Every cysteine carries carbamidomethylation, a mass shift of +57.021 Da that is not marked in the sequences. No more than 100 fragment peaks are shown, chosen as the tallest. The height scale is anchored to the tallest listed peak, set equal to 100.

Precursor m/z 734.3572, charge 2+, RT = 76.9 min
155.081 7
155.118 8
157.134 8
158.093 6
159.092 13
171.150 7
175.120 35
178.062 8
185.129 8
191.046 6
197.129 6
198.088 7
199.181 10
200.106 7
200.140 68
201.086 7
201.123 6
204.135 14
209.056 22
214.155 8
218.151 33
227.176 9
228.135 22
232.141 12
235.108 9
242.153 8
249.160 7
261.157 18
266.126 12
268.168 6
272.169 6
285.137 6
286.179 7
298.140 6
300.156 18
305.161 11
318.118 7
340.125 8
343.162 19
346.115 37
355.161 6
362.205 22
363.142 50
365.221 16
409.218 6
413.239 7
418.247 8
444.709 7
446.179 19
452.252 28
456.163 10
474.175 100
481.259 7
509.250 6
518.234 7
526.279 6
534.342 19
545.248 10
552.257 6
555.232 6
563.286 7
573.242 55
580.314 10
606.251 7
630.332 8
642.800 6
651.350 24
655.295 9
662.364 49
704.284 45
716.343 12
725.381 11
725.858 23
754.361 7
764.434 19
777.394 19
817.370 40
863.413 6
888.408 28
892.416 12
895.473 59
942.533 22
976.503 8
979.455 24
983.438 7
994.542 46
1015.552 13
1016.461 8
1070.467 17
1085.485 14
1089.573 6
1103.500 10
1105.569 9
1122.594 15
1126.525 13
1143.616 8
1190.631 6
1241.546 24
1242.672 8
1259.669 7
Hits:
- EGHQVMLAQSFAK with a sodium ion in place of a proton (+21.982 Da); the site is not settled, 0.90
From protein: Aspartate aminotransferase (732869, Q1HQC7); Residues: 268-280; Neutral mass: 1466.700 Da
Peak labels:
y2: 218.151
y3: 365.221
y4: 452.252
y5: 580.314
y6: 651.350
y7: 764.434
y8: 895.473
y9: 994.542
y10: 1122.594
y11: 1259.669
y11²⁺: 630.332
b2: 209.056
b3: 346.115
b4: 474.175
b5: 573.242
b6: 704.284
b7: 817.370
b8: 888.408
b8²⁺: 444.709
b9: 1016.461
b10: 1103.500
b10²⁺: 552.257
y2-H2O: 200.140
y2-NH3: 201.123
y5-NH3: 563.286
y10-NH3: 1105.569
b2-H2O: 191.046
b4-H2O: 456.163
b5-H2O: 555.232
b10-H2O: 1085.485
a3: 318.118
a4: 446.179
a5: 545.248
internal-LA-CO: 157.134
internal-LA: 185.129
internal-AQ: 200.106
internal-QV: 228.135
internal-SF: 235.108
internal-HQ: 266.126

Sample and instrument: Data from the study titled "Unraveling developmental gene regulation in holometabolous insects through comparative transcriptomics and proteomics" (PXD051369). The origin of the sample is Bombyx mori. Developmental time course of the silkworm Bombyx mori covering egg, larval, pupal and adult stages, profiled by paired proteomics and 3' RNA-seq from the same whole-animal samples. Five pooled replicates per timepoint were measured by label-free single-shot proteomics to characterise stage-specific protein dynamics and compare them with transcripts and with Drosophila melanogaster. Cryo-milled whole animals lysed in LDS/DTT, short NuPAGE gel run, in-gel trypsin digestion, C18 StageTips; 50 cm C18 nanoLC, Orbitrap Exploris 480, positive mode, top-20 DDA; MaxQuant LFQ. Proteolytic enzyme: trypsin. Instrument: Orbitrap Exploris 480; fragmentation: HCD.